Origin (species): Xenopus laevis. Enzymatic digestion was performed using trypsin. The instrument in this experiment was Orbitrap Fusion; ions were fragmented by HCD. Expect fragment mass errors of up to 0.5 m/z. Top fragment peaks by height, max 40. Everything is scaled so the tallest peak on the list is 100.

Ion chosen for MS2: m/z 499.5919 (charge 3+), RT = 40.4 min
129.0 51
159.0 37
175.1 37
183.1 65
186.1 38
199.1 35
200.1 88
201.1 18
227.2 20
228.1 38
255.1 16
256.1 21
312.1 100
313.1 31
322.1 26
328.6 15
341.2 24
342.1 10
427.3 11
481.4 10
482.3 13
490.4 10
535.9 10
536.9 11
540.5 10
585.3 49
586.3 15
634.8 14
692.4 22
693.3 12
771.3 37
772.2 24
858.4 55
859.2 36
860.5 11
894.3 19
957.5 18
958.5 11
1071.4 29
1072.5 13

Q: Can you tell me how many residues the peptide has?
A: It has 13 residues.

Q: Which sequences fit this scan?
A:
#1 AQIINVSWSADHR: 0.99

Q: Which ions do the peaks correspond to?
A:
y1 175.1
y2 312.1
y3 427.3
y5 585.3
y6 771.3
y7 858.4
y8 957.5
y9 1071.4
b2 200.1
b10 2+ 535.9
b2-NH3 183.1
W immonium 159.0
y5 isotope 586.3
y6 isotope 772.2
y7 isotope 859.2
y8 isotope 958.5
y9 isotope 1072.5

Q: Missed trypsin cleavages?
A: It has none.

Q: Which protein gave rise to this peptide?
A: Dihydrolipoamide acetyltransferase component of pyruvate dehydrogenase complex (XELAEV_18025465mg, A0A974D1Q3), residues 552 to 564 (other genes whose proteins hold it: 1).

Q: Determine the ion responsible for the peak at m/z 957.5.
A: The signal at m/z 957.5 is annotated y8: the last 8 residues (VSWSADHR), charge 1+.

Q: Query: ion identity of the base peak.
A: The ion at m/z 312.1 is y2, corresponding to the last 2 residues (HR), charge 1+.